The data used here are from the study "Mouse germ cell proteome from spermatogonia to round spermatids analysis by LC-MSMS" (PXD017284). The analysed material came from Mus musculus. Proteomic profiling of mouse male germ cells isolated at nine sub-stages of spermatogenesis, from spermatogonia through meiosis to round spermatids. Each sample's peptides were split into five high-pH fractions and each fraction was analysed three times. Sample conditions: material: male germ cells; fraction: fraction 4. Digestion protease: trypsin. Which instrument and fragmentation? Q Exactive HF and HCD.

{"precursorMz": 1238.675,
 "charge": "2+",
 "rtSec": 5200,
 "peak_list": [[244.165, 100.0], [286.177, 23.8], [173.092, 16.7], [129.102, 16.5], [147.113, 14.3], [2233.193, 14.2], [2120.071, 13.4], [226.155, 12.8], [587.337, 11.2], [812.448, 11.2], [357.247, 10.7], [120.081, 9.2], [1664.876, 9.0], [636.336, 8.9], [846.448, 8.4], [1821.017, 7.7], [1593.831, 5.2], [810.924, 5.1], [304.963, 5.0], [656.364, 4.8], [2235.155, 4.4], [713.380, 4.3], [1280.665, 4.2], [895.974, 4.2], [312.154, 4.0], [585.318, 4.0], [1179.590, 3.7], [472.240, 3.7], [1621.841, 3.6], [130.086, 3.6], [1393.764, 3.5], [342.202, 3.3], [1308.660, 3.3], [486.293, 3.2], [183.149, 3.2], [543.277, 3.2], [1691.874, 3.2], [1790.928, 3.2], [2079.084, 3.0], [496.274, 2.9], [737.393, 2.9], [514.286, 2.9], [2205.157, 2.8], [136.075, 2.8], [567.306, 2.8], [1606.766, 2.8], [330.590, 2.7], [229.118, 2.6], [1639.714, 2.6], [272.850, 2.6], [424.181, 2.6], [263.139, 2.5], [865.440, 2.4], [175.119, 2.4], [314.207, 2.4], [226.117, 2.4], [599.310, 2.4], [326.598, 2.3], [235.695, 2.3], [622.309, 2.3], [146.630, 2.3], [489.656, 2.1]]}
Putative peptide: TALLDAAGVASLLTTAEAVVTEIPK + a sodium ion in place of a proton (+21.982 Da) (site open) 90%
Identified fragments:
129.102: y1-H2O
130.086: y1-NH3
147.113: y1
173.092: b2
226.155: y2-H2O
229.118: internal-LD
244.165: y2
286.177: b3
314.207: internal-SLL
342.202: internal-LLD
357.247: y3
486.293: y4
496.274: b5-H2O
514.286: b5
567.306: b6-H2O
585.318: b6
587.337: y5
656.364: b7
713.380: b8
812.448: b9
1280.665: y12
1393.764: y13
1664.876: y16
1691.874: b18
1790.928: b19
1821.017: y18
2120.071: b22
2233.193: b23